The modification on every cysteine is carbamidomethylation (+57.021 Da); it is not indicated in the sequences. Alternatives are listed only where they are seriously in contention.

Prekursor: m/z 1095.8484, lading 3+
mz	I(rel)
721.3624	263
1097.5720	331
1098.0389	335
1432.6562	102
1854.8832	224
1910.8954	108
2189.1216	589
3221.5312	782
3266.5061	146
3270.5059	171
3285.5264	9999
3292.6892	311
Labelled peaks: 721.36 is y7, 1432.66 is y14, 1910.90 is b18, 3285.53 is precursor
Proposed sequence: GRPGWHIECSAM(ox)AGTLLGASMDIHGGGFDLR (60%)
Observed mass: 3284.523 Da

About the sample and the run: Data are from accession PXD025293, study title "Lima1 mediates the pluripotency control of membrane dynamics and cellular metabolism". Biological source: Mus musculus. Protein digestion was performed with trypsin. The spectra were recorded on timsTOF Pro. Note that fragments of known charge are reported as if singly charged.